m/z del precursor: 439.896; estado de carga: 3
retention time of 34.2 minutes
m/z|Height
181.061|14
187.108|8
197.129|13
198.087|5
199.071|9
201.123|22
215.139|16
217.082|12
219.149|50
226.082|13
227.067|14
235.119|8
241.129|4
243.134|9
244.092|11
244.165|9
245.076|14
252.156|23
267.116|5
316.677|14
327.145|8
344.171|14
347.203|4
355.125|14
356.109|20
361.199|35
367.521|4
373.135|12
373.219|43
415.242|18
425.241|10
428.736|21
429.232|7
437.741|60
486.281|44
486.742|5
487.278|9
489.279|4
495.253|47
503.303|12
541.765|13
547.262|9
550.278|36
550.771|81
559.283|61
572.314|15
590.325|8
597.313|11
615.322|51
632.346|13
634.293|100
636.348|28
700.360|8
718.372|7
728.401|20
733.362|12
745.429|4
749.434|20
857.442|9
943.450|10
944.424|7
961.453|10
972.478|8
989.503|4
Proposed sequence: SLQDELEATRR - near certain
Formula: C53H92N18O21
Share of listed intensity explained: 58%
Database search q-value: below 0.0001
Organism: Leishmania mexicana
Precursor neutral mass: 1316.666 Da
Order taken from the database: S1-L2, A8-R11
Peak assignments: 201.123 b2; 215.139 int. EL-CO; 217.082 int. DE-CO; 227.067 int. DE-H2O; 243.134 int. EL; 244.092 int. QD; 245.076 int. DE; 252.156 y4++; 316.677 y5++; 355.125 int. QDE-H2O; 373.135 int. QDE; 373.219 y6++; 415.242 y3-NH3; 428.736 y7-H2O++; 437.741 y7++; 486.281 y4-NH3; 486.742 y8-NH3++; 495.253 y8++; 503.303 y4; 550.278 y9-H2O++; 550.771 y9-NH3++; 559.283 y9++; 615.322 y5-NH3; 632.346 y5; 728.401 y6-NH3; 745.429 y6; 857.442 y7-NH3; 972.478 y8-NH3; 989.503 y8

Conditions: Sample: Leishmania mexicana MHOM/GT/2001/U1103. Proteolytic enzyme: trypsin. The peptide ions were fragmented by HCD; the mass spectrometer was Q Exactive.